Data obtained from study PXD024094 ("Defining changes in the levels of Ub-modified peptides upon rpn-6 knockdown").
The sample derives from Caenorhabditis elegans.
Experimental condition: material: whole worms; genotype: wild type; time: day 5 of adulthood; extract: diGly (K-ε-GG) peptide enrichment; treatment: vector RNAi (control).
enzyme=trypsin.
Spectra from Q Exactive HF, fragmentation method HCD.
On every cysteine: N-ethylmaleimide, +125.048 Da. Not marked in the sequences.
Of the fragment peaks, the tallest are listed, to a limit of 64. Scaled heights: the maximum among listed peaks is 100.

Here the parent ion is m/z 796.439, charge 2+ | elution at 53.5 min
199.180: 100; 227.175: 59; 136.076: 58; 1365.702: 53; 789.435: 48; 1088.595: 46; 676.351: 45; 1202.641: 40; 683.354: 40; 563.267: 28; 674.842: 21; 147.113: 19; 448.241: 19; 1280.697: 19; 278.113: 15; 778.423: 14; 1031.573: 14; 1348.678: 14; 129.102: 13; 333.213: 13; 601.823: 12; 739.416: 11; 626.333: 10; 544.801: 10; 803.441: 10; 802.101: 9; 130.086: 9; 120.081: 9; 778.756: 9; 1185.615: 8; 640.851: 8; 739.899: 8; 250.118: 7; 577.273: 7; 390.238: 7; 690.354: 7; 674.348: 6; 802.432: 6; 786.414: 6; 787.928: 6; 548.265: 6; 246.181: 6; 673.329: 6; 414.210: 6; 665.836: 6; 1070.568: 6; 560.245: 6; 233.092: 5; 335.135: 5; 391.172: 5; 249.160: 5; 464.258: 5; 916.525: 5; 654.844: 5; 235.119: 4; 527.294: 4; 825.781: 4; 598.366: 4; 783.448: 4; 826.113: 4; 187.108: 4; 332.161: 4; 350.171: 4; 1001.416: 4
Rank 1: LIYNGK[GG]ILDDSVK
Conf.: almost certain
Modifications: a diglycine remnant of ubiquitin on K6
Molecular formula: C71H118N18O23
Bonds covered: 12 of 12
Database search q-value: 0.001
Organism: Caenorhabditis elegans
Order not shown by the fragments: none
Labelled peaks: 199.180 [a2], 227.175 [b2], 136.076 [imm(Y)], 1365.702 [y11], 789.435 [y7], 1088.595 [y9], 676.351 [y6], 1202.641 [y10], 683.354 [y11++], 563.267 [y5], 674.842 [y11-NH3++], 147.113 [y1], 448.241 [y4], 278.113 [YN internal], 1031.573 [y8], 1348.678 [y11-NH3], 129.102 [y1-H2O], 333.213 [y3], 601.823 [y10++], 544.801 [y9++], 803.441 [b6], 130.086 [y1-NH3], 1185.615 [y10-NH3], 739.899 [y12++], 250.118 [YN-CO internal], 577.273 [YNGK[GG] internal], 390.238 [b3], 674.348 [y11-H2O++], 786.414 [b6-NH3], 787.928 [precursor-NH3++], 246.181 [y2], 414.210 [NGK[GG] internal], 335.135 [YNG internal], 916.525 [b7], 527.294 [NGK[GG]I internal], 187.108 [SV internal]